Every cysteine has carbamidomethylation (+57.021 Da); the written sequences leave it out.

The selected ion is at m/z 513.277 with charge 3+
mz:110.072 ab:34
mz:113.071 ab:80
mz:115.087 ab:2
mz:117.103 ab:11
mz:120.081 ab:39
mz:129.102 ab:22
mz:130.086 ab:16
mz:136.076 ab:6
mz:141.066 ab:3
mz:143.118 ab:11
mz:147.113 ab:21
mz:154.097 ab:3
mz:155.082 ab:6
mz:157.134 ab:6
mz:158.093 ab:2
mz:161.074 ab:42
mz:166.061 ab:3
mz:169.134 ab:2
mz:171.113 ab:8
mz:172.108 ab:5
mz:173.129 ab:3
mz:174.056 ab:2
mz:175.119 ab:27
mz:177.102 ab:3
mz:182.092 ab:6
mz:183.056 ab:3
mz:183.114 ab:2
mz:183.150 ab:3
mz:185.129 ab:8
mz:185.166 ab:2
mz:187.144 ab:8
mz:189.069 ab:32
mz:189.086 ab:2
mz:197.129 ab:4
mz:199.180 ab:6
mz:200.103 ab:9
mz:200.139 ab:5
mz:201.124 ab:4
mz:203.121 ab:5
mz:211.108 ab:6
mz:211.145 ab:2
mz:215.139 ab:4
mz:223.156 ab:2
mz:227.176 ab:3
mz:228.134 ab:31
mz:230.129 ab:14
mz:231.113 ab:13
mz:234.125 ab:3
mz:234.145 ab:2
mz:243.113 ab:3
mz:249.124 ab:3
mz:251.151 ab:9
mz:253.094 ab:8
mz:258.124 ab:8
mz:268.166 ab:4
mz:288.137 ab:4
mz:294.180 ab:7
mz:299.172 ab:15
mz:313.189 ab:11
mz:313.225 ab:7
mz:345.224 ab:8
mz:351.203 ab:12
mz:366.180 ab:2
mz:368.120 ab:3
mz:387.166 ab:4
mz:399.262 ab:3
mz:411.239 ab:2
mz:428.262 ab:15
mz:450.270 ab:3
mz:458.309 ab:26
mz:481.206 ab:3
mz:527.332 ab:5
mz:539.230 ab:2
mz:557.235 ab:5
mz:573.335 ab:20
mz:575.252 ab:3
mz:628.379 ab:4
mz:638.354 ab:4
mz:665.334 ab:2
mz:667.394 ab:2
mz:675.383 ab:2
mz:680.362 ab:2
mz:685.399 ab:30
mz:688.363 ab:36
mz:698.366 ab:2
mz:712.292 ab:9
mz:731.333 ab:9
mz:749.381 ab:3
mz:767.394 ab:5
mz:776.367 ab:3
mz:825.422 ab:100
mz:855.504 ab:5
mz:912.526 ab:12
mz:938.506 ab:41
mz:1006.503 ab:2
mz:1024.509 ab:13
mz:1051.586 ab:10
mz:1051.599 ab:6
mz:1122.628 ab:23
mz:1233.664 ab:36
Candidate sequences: {"GMVQALLHDDIAVR": 0.99}
Mods: none
Elemental formula: C66H112N20O20S
Matched intensity: 54%
Cleavages seen: 11 of 13
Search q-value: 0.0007
Observed mass: 1536.809 Da
What each peak is:
  175.119 y1
  345.224 y3
  458.309 y4
  573.335 y5
  688.363 y6
  825.422 y7
  938.506 y8
  1051.586 y9
  1122.628 y10
  675.383 y12++
  189.069 b2
  288.137 b3
  158.093 y1-NH3
  1233.664 y11-NH3
  161.074 a2
  143.118 AV-CO internal
  157.134 AL-CO internal
  171.113 AV internal
  172.108 QA-CO internal
  185.129 AL internal
  199.180 LL-CO internal
  200.103 QA internal
  200.139 VQ-CO internal
  223.156 LH-CO internal
  227.176 LL internal
  228.134 VQ internal
  251.151 LH internal
  253.094 HD internal
  299.172 VQA internal
  313.189 QAL internal
  366.180 LHD internal
  368.120 HDD internal
  481.206 LHDD internal
  110.072 immonium H

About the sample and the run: Species in the dataset: Spodoptera frugiperda and Trichoplusia ni. Recorded for this sample: strain: Sf21; material: cells; extract: tryptic peptides, high pH reversed-phase prefractionated; method: MaxQuant Andromeda peak list, HCD FTMS. Protease for the digest: trypsin. Charge deconvolution was applied to those fragments whose charge was readable.